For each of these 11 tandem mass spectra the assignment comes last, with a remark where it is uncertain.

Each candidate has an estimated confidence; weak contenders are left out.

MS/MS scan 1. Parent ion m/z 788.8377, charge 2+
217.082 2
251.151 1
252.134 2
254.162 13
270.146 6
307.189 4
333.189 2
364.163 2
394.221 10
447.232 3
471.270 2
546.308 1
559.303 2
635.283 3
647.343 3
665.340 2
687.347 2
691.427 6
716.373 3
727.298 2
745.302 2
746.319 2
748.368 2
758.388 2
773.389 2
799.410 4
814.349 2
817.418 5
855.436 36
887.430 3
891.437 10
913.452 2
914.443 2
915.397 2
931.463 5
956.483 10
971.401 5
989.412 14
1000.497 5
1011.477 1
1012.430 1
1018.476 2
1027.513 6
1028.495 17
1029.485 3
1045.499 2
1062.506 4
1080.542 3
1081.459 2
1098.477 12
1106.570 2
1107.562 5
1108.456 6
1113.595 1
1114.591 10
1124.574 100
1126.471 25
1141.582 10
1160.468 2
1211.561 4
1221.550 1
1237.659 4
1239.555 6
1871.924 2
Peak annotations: 333.189 = y3 +SAR; 447.232 = y4 +N; 647.343 = y6 +TV; 814.349 = y7 +S[+79.9663]; 915.397 = y8 +T; 716.373 = y7-H3PO4; 817.418 = y8-H3PO4; 931.463 = y9-H3PO4; 1062.506 = y10-H3PO4; 270.146 = b3-H2O
Possible identities:
- LSSEMNTS[+79.9663]TVNSAR (prob. 80%)
- LSSEMNTST[+79.9663]VNSAR (prob. 5%)
The doubt is over which residue is modified.
Species: Homo sapiens
Measured neutral mass: 1575.661 Da

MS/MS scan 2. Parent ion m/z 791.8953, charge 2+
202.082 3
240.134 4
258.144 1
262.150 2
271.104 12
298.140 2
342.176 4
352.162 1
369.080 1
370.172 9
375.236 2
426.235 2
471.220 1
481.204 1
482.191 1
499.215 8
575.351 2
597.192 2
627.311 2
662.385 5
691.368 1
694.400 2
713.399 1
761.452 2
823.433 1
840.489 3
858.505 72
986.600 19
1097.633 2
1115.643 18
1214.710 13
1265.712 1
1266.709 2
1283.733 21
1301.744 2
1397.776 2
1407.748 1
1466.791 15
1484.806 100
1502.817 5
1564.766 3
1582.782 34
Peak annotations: 262.150 = y2 +SR; 375.236 = y3 +L; 575.351 = y5 +SI; 662.385 = y6 +S; 761.452 = y7 +V; 858.505 = y8 +P; 986.600 = y9 +K; 1115.643 = y10 +E; 1214.710 = y11 +V; 202.082 = b2 +SN; 369.080 = b3 +S[+79.9663]; 597.192 = b5 +VE; 840.489 = y8-H2O; 1097.633 = y10-H2O; 1283.733 = y12-H3PO4; 1397.776 = y13-H3PO4; 271.104 = b3-H3PO4; 370.172 = b4-H3PO4; 499.215 = b5-H3PO4; 627.311 = b6-H3PO4; 823.433 = b8-H3PO4; 1582.782 = p; 240.134 = internal EK-H2O; 258.144 = internal EK
Possible identities:
- SNS[+79.9663]VEKPVSSILSR (prob. 90%)
- S[+79.9663]NSVEKPVSSILSR (prob. 5%)
The doubt is over which residue is modified.
Elemental formula: C63H112N19O26P
Calculated monoisotopic mass: 1581.7764 Da
Backbone bonds with an ion: 10 of 13
Species: Homo sapiens
Measured neutral mass: 1581.776 Da
Order taken from the database: S1-N2, S10-I11, S13-R14

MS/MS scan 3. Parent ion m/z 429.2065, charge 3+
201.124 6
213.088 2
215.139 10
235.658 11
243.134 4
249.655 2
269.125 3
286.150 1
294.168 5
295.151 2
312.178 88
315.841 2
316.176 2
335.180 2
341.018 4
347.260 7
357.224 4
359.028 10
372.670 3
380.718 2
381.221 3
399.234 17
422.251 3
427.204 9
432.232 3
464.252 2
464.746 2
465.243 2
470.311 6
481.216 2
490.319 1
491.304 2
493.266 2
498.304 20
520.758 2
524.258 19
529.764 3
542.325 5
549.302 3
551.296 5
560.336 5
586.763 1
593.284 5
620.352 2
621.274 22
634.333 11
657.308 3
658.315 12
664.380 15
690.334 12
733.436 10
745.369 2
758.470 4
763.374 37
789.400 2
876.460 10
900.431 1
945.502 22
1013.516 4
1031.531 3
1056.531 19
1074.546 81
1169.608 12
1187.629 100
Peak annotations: 312.178 = y2 +HR; 427.204 = y3 +D; 524.258 = y4 +P; 586.763 = y9++; 243.134 = b2 +LE; 399.234 = b3 +R; 498.304 = b4 +V; 249.655 = b4++; 294.168 = y2-H2O; 295.151 = y2-NH3; 593.284 = y5-H3PO4; 690.334 = y6-H3PO4; 789.400 = y7-H3PO4; 945.502 = y8-H3PO4; 1074.546 = y9-H3PO4; 381.221 = b3-H2O; 664.380 = b6-H3PO4; 876.460 = b8-H3PO4; 1013.516 = b9-H3PO4; 215.139 = a2; 470.311 = a4; 213.088 = internal PD; 286.150 = internal ER
Possible identities:
- LERVPS[+79.9663]PDHR (prob. 99%)
Elemental formula: C51H85N18O19P
Calculated monoisotopic mass: 1284.5976 Da
Backbone bonds with an ion: 7 of 9
Species: Homo sapiens
Measured neutral mass: 1284.598 Da
Order taken from the database: P5-S6, H9-R10

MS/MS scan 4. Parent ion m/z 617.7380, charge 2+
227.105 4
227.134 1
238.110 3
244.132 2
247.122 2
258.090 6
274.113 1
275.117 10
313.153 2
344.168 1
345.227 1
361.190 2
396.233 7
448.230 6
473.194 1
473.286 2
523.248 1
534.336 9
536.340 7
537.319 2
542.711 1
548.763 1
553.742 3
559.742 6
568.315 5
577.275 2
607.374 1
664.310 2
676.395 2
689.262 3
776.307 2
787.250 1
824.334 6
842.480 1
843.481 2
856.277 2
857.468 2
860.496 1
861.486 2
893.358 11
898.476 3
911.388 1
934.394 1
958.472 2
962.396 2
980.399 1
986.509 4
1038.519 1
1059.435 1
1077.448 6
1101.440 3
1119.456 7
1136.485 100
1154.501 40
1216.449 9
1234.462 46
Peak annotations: 448.230 = y3 +SWR; 577.275 = y4 +E; 664.310 = y5 +S; 824.334 = y6 +C[+57.0215]; 787.250 = b6; 344.168 = y2-NH3; 893.358 = y7-H3PO4; 473.194 = b4-H3PO4; 689.262 = b6-H3PO4; 776.307 = b7-H3PO4; 856.277 = b7-H2O; 962.396 = b8-H3PO4
Possible identities:
- SRS[+79.9663]C[+57.0215]SESWR (prob. 70%)
- S[+79.9663]RSC[+57.0215]SESWR (prob. 15%)
The doubt is over which residue is modified.
Species: Homo sapiens
Measured neutral mass: 1233.461 Da

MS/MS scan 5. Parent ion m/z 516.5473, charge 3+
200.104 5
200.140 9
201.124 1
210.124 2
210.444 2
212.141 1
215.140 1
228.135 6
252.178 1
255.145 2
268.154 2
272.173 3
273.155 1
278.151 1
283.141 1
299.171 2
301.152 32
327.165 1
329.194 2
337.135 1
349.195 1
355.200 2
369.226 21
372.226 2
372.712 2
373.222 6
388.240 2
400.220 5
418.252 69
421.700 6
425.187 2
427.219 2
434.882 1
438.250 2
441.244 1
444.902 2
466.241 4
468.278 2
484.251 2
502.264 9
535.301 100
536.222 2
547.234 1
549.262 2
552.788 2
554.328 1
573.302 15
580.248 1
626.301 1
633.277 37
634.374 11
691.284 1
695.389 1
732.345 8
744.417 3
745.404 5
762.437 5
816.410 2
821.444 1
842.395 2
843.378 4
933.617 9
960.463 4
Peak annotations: 272.173 = y2 +PR; 373.222 = y3 +T; 502.264 = y4 +E; 573.302 = y5 +A; 816.410 = y7 +GW; 960.463 = y9 +GS; 549.262 = y10++ +H; 626.301 = y12++ +PG; 255.145 = y2-NH3; 484.251 = y4-H2O; 278.151 = y5-H2O++; 547.234 = b6-H3PO4; 691.284 = b8-H3PO4
Possible identities:
- DT[+79.9663]PGHGSGWAETPR (prob. 90%)
Elemental formula: C62H91N20O25P
Calculated monoisotopic mass: 1546.6202 Da
Backbone bonds with an ion: 8 of 13
Species: Homo sapiens
Measured neutral mass: 1546.620 Da
Order taken from the database: D1-T2, P3-G4, G6-S7, G8-W9, P13-R14

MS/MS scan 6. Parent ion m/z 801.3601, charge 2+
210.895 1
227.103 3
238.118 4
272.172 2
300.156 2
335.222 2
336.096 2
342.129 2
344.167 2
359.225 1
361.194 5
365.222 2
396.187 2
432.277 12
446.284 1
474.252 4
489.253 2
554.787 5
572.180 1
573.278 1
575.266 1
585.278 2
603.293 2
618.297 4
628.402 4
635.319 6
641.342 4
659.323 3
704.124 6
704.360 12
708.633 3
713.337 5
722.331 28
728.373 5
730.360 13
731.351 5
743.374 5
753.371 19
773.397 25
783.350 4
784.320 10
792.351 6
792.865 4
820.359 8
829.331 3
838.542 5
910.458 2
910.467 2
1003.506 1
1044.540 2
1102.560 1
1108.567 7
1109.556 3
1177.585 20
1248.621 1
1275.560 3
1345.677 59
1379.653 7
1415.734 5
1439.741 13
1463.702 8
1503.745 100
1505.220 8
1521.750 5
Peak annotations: 272.172 = y2 +PR; 773.397 = y7; 910.458 = y8 +H; 1108.567 = y10 +PT; 554.787 = y10++; 1275.560 = y11 +S[+79.9663]; 722.331 = y13++ +PA; 829.331 = b8; 659.323 = y6-NH3; 1177.585 = y11-H3PO4; 1248.621 = y12-H3PO4; 1345.677 = y13-H3PO4; 1379.653 = y13-CH4SO; 713.337 = y13-H2O++; 238.118 = b3-H2O; 396.187 = b5-H3PO4; 731.351 = b8-H3PO4; 573.278 = b12-H3PO4++; 792.351 = p-H2O++; 792.865 = p-NH3++; 336.096 = internal PAS[+79.9663]
Possible identities:
- SAPAS[+79.9663]PTHPGLM[+15.9949]SPR (prob. 99%)
Elemental formula: C64H105N20O24PS
Calculated monoisotopic mass: 1600.7069 Da
Backbone bonds with an ion: 6 of 14
Species: Homo sapiens
Measured neutral mass: 1600.706 Da
Order taken from the database: S1-A2, P3-A4, P6-T7, P9-S13, P14-R15

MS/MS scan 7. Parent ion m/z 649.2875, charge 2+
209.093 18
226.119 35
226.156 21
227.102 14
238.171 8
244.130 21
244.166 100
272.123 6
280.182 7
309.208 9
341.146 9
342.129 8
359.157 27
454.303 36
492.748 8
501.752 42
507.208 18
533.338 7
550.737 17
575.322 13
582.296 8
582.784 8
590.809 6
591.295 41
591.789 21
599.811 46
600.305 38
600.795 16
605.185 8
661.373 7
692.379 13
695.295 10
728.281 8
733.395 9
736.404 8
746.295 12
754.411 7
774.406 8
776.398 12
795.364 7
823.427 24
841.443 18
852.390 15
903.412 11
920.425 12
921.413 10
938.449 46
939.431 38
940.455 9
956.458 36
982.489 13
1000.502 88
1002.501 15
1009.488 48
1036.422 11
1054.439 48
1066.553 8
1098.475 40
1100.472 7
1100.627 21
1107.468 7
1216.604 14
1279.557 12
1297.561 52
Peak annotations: 244.166 = y2 +PK; 454.303 = y4 +PL; 795.364 = y7 +SSS[+79.9663]; 852.390 = y8 +G; 939.431 = y9 +S; 1054.439 = y10 +D; 244.130 = b2 +DK; 359.157 = b3 +D; 226.156 = y2-H2O; 754.411 = y8-H3PO4; 841.443 = y9-H3PO4; 921.413 = y9-H2O; 956.458 = y10-H3PO4; 1036.422 = y10-H2O; 226.119 = b2-H2O; 227.102 = b2-NH3; 341.146 = b3-H2O; 342.129 = b3-NH3; 746.295 = b8-H3PO4; 600.305 = p-H3PO4++; 1297.561 = p
Possible identities:
- DKDSGSSS[+79.9663]PLPK (prob. 70%)
- DKDSGS[+79.9663]SSPLPK (prob. 15%)
- DKDSGSS[+79.9663]SPLPK (prob. 15%)
The doubt is over which residue is modified.
Species: Homo sapiens
Measured neutral mass: 1296.560 Da

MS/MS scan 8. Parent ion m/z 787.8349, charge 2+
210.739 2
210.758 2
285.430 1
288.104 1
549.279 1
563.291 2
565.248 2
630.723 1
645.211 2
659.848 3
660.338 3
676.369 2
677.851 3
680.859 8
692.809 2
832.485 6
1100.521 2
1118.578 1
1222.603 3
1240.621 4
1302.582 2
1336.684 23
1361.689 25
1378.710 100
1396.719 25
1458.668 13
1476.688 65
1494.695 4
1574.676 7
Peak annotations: 563.291 = y4; 676.369 = y5 +L; 832.485 = y6 +R; 645.211 = b5-H3PO4; 1302.582 = b10-H3PO4
Possible identities:
- S[+79.9663]RS[+79.9663]HDRLPYQR (prob. 90%)
Elemental formula: C59H97N23O24P2
Calculated monoisotopic mass: 1573.6552 Da
Backbone bonds with an ion: 3 of 10
Species: Homo sapiens
Measured neutral mass: 1573.655 Da
Order taken from the database: S1-D5, P8-R11

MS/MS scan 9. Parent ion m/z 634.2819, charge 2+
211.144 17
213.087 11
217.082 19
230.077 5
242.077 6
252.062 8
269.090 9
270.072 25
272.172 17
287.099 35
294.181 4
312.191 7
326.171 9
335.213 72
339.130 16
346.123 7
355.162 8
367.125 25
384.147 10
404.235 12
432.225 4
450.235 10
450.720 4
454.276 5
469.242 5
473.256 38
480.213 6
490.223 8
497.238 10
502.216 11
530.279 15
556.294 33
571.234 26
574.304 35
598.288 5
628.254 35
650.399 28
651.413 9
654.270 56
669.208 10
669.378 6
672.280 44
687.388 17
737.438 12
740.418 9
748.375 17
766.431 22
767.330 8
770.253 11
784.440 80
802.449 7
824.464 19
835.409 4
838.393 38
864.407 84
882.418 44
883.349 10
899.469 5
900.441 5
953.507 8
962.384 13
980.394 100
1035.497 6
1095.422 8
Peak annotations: 272.172 = y2 +PR; 748.375 = y6; 835.409 = y7 +S; 217.082 = b2 +TD; 346.123 = b3 +E; 454.276 = y4-H3PO4; 650.399 = y6-H3PO4; 737.438 = y7-H3PO4; 824.464 = y8-H3PO4; 953.507 = y9-H3PO4
Possible identities:
- TDESSPVLS[+79.9663]PR (prob. 90%)
Elemental formula: C49H83N14O23P
Calculated monoisotopic mass: 1266.5493 Da
Backbone bonds with an ion: 5 of 10
Species: Homo sapiens
Measured neutral mass: 1266.549 Da
Order taken from the database: T1-D2, P6-S9, P10-R11

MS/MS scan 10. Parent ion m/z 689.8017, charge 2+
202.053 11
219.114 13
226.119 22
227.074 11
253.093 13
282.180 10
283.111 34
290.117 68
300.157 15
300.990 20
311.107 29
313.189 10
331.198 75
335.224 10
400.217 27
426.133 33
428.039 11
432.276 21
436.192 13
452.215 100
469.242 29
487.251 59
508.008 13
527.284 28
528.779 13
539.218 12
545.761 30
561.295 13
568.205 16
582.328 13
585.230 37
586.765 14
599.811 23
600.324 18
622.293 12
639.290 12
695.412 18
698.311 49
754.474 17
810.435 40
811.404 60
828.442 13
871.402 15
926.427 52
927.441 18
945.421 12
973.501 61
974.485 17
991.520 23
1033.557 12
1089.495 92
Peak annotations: 331.198 = y3 +PSK; 585.230 = y5 +SS[+79.9663]; 698.311 = y6 +I; 811.404 = y7 +I; 926.427 = y8 +D; 1089.495 = y9 +Y; 290.117 = b3 +AAM[+15.9949]; 568.205 = b5 +YD; 313.189 = y3-H2O; 400.217 = y4-H3PO4; 487.251 = y5-H3PO4; 828.442 = y8-H3PO4; 991.520 = y9-H3PO4; 226.119 = b3-CH4SO; 283.111 = internal M[+15.9949]Y-CO; 311.107 = internal M[+15.9949]Y; 426.133 = internal M[+15.9949]YD; 539.218 = internal M[+15.9949]YDI
Possible identities:
- AAM[+15.9949]YDIISS[+79.9663]PSK (prob. 90%)
Elemental formula: C56H92N13O23PS
Calculated monoisotopic mass: 1377.5887 Da
Backbone bonds with an ion: 6 of 11
Species: Homo sapiens
Measured neutral mass: 1377.589 Da
Order taken from the database: A1-M3, S8-S9, P10-K12

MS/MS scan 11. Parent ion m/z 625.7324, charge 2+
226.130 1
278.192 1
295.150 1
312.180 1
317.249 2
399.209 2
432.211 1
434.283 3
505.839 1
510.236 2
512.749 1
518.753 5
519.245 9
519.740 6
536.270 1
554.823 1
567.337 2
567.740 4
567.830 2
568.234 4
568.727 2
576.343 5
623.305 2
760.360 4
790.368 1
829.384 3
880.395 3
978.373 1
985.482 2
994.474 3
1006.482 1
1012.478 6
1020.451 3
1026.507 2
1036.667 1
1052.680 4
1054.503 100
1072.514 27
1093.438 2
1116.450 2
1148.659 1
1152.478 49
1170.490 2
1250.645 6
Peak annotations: 312.180 = y2 +HR; 399.209 = y3 +S; 536.270 = y4 +H; 623.305 = y5 +S; 760.360 = y6 +H; 295.150 = y2-NH3; 519.245 = y4-NH3; 829.384 = y7-H3PO4; 985.482 = y8-H3PO4; 226.130 = b2-H3PO4; 978.373 = b8-H3PO4
Possible identities:
- S[+79.9663]RS[+79.9663]HSHSHR (prob. 90%)
Elemental formula: C42H69N21O20P2
Calculated monoisotopic mass: 1249.4503 Da
Backbone bonds with an ion: 5 of 8
Species: Homo sapiens
Measured neutral mass: 1249.450 Da
Order taken from the database: S1-S3, H8-R9

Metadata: The sample was sourced from Homo sapiens. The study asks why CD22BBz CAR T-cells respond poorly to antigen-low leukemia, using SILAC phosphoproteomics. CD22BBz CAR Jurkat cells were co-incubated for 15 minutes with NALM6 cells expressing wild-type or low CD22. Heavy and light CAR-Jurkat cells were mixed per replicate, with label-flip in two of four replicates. Protease for the digest: trypsin. The measurements were made on Q Exactive HF-X. The software merged each recognised isotope cluster into one peak at charge 1.